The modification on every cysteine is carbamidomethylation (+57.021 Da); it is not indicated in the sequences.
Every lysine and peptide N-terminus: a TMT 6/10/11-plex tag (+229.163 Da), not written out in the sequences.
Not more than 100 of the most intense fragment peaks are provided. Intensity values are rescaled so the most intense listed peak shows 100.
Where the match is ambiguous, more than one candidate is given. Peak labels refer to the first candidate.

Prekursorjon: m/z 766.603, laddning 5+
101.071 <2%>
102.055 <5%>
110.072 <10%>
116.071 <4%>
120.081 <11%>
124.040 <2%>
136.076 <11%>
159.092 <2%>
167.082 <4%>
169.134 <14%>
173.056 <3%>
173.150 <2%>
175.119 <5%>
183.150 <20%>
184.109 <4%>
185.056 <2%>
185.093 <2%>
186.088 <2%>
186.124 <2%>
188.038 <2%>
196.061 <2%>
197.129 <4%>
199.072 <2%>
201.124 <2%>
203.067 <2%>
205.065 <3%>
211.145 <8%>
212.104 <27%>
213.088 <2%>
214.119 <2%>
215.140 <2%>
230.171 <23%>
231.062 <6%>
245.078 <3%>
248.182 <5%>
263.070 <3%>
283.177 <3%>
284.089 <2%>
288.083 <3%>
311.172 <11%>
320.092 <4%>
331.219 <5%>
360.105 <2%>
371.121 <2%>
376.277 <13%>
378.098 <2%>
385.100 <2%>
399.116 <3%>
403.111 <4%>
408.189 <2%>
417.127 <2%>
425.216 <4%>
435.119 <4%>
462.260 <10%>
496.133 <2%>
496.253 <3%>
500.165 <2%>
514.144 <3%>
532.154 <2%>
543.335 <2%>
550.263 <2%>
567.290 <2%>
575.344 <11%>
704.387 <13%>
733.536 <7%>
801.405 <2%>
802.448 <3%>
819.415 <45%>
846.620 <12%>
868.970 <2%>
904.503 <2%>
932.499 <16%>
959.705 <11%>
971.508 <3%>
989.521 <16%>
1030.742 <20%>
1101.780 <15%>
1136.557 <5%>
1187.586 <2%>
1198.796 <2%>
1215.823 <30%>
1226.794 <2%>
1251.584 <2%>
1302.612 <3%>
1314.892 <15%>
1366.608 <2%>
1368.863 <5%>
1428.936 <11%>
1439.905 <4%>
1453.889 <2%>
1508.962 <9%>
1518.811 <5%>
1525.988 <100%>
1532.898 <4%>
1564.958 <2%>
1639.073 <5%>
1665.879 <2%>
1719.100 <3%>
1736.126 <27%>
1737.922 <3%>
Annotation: y1 +K = 376.277; y2 +K = 733.536; y3 +L = 846.620; y4 +I = 959.705; y5 +A = 1030.742; y6 +A = 1101.780; y7 +N = 1215.823; y8 +V = 1314.892; y9 +N = 1428.936; y10 +P = 1525.988; y11 +L = 1639.073; y12 +P = 1736.126; b1 +T = 331.219; b2 +M = 462.260; b3 +L = 575.344; b4 +E = 704.387; b5 +D = 819.415; b6 +L = 932.499; b7 +G = 989.521; b8 +M(ox) = 1136.557; b9 +D = 1251.584; b10 +D = 1366.608; y7-NH3 = 1198.796; y10-NH3 = 1508.962; y12-NH3 = 1719.100; b5-H2O = 801.405; b7-H2O = 971.508; b9-CH4SO = 1187.586; b10-CH4SO = 1302.612; a6 = 904.503; internal PV-CO = 169.134; internal GD = 173.056; internal PL-CO = 183.150; internal PN-CO = 184.109; internal DP-CO = 185.093; internal NA = 186.088; internal NV-CO = 186.124; internal PV = 197.129; internal DD-CO = 203.067; internal GM(ox) = 205.065; internal PL = 211.145; internal PN = 212.104; internal DP = 213.088; internal NV = 214.119; internal DD = 231.062; internal ED = 245.078; internal M(ox)D = 263.070; internal GDD = 288.083; internal PNV = 311.172; internal GM(ox)D = 320.092; internal DDE = 360.105; internal M(ox)DD = 378.098; internal GDDD = 403.111; internal DDEG = 417.127; internal PNVN = 425.216; internal GM(ox)DD = 435.119; internal PNVNA = 496.253; internal PNVNAA = 567.290; immonium E = 102.055; intact tag = 230.171
Proposed sequence: TMLEDLGM(ox)DDEGDDDPVPLPNVNAAILKK (very strong, 99%)
Modified residues: oxidation on M8 | Chemical formula: C157[13C]12H277N36[15N]3O56S2 | Backbone bonds with an ion: 22 of 28 | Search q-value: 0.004 | Species: Homo sapiens | Order not shown by the fragments: E11-V17

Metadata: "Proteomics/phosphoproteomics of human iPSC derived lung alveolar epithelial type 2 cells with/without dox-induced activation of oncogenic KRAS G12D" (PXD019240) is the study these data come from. In terms of species, the sample is from Homo sapiens. Sample conditions: strain: iPSC line with NKX2-1 GFP and SFTPC tdTomato reporters; material: iPSC-derived alveolar epithelial type 2 cells; genotype: doxycycline-inducible KRAS G12D in AAVS1; extract: whole proteome; tmt mix: doxycycline vs vehicle. Protease for the digest: trypsin. Instrument | Q Exactive HF-X. Fragment peaks have been charge-reduced to 1+ wherever their charge could be determined.